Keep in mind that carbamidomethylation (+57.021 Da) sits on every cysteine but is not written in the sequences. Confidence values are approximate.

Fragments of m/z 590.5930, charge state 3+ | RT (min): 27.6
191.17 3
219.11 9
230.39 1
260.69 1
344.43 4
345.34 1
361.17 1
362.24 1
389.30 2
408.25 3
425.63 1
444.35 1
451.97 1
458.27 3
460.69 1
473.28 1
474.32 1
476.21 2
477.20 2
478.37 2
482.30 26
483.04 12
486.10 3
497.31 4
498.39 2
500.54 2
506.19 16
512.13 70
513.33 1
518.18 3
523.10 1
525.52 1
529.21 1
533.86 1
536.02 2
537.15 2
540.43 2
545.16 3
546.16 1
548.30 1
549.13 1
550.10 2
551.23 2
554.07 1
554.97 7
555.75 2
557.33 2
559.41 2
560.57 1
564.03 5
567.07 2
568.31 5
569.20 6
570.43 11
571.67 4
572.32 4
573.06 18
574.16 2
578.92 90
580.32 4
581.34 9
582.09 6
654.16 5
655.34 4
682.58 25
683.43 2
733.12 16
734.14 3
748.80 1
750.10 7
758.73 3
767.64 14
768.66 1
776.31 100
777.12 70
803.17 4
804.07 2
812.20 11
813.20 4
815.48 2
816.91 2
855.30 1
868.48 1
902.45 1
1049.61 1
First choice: FASTGEKFSCSCFNK, probability 0.99
PTMs: only the fixed ones
Theoretical neutral mass: 1768.7549 Da
Error: +1.3 ppm
Measured neutral mass: 1768.757 Da
Fragment ions: {"a2+": 191.17, "b2+": 219.11, "y3+": 408.25, "y12-H2O+++": 483.04, "y13-H2O+++": 512.13, "y4-NH3+": 551.23, "y4+": 568.31, "y11++": 682.58, "y12++": 733.12, "y13-H2O++ or y13-NH3++": 767.64, "y13++": 776.31, "y14++ or b14++": 812.20, "y6+": 815.48}

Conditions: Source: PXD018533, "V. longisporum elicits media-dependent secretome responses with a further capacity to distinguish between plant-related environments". Sampled organism(s): Verticillium longisporum. The sample: strain: Vl43; material: culture supernatant (exoproteome); medium: simulated xylem medium; time: 4 days in test medium after 4 days pre-culture. The protein sample was treated with trypsin for digestion. Instrument and fragmentation method: LTQ Orbitrap Velos, CID. Fragment tolerance: 0.5 m/z.